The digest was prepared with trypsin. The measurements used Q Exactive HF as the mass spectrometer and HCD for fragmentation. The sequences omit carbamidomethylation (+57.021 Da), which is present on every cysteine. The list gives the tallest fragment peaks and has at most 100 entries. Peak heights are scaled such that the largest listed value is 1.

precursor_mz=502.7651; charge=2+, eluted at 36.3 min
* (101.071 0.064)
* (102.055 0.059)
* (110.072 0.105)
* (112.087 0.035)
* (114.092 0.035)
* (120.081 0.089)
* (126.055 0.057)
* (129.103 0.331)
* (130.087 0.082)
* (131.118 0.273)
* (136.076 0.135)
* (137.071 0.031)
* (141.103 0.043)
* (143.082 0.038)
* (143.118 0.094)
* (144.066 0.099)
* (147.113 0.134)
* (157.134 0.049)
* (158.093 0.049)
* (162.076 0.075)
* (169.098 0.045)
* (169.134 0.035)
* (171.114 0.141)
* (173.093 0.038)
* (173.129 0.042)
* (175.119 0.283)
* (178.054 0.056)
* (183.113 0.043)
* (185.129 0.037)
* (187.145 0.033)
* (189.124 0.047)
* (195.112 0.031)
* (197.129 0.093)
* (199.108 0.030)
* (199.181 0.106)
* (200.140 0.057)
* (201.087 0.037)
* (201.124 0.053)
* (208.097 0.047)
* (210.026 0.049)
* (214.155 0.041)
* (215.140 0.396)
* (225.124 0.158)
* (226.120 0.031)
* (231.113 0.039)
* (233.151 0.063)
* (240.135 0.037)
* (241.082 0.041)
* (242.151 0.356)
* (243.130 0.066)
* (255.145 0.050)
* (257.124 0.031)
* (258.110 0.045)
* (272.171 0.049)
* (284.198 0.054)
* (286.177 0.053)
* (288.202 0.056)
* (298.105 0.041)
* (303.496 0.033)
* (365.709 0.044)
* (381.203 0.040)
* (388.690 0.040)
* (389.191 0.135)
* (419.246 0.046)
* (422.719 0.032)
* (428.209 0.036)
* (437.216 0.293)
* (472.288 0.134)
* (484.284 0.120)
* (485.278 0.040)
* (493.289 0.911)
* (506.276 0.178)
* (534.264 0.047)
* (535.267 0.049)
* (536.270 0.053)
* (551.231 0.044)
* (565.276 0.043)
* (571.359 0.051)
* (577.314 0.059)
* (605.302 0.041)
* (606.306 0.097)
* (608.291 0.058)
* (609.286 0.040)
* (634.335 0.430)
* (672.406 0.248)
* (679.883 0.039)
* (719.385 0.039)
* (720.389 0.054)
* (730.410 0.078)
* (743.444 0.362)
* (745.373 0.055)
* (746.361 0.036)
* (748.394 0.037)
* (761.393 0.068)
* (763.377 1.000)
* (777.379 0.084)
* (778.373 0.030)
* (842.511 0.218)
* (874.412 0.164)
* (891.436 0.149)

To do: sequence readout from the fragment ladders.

Precursor: m/z 502.7651; charge: 2+; neutral mass: 1003.516 Da.

Reading the y ions from the C-terminus, with water plus a proton (19.018) as the start:
y1 175.119: +156.101 = R
y2 288.202: +113.083 = L/I
y3 419.246: +131.044 = M
y4 506.276: +87.030 = S
y5 577.314: +71.038 = A
y6 634.335: +57.021 = G
y7 763.377: +129.042 = E
y8 891.436: +128.059 = Q
End of the y ladder to MH+: 113.09 = L/I

The matched peptide is IQEGASMLR, calculated mass 1003.512 Da. The steps do not tell L from I, so the letters chosen there are not shown by the ladders.

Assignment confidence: almost certain
Fragment annotation: y7 = 763.377, y6 = 634.335, b2 = 242.151, y8-H2O 2+ = 437.216, y1 = 175.119, y4 = 506.276, y8-NH3 = 874.412, b2-NH3 = 225.124, y8 = 891.436, imm Q = 101.071, imm E = 102.055, y5 = 577.314, y2 = 288.202, y7-H2O = 745.373, y1-NH3 = 158.093, y3 = 419.246, internal EGA = 258.110, a2 = 214.155, imm R-NH3 = 112.087